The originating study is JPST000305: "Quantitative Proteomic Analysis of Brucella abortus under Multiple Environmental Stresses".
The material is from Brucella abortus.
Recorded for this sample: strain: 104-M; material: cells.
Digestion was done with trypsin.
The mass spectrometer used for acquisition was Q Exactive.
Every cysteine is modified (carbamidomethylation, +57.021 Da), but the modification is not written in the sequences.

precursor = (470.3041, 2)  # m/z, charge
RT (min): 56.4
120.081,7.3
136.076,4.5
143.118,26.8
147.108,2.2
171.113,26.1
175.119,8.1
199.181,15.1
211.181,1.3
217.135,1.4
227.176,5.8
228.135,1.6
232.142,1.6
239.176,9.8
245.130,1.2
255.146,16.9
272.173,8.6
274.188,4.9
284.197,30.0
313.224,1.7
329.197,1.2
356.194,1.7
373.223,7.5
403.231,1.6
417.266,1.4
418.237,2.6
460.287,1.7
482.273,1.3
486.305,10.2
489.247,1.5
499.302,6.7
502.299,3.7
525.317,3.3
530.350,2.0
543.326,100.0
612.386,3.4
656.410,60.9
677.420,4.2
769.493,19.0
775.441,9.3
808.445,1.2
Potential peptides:
* GLLLGLTPR 99%
Modified residues: none | Elemental formula: C43H78N12O11 | Monoisotopic mass: 938.5913 Da | Precursor mass error: +2.5 ppm | Intensity explained: 81% | Species: Brucella abortus | Neutral mass: 938.594 Da | Residues the ladder does not order: G1-L2
Labelled peaks: 143.118 [a2+]; 171.113 [b2+]; 175.119 [y1+]; 199.181 [int LL-CO]; 227.176 [int LL]; 255.146 [y2-NH3+]; 272.173 [y2+]; 284.197 [b3+]; 356.194 [y3-NH3+]; 373.223 [y3+]; 486.305 [y4+]; 525.317 [y5-H2O+]; 543.326 [y5+]; 656.410 [y6+]; 769.493 [y7+]